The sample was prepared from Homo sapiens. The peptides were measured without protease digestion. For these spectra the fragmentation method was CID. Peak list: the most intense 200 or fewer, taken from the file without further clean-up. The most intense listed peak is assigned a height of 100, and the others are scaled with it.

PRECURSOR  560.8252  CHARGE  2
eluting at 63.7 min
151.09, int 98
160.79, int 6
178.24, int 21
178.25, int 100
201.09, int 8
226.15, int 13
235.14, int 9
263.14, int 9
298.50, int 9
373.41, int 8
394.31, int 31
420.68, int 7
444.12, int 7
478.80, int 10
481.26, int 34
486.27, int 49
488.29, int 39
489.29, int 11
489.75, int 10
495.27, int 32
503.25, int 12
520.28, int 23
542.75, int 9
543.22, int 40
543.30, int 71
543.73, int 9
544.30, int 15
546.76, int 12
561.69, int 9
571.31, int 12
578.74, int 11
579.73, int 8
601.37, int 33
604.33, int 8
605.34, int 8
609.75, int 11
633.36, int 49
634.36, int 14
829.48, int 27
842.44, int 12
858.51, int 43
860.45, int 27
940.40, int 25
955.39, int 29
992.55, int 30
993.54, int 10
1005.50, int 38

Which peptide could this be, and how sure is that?
1. KYLDIPKML [confident]

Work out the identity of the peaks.
263.14 y2, 486.27 b8-H2O(2+), 488.29 y4, 489.29 y4+i, 495.27 b8(2+), 503.25 b4-NH3, 520.28 b4, 601.37 y5, 633.36 b5, 634.36 b5+i, 829.48 y7, 858.51 b7, 992.55 y8, 993.54 y8+i

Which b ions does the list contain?
b4, b5, b7 and b8.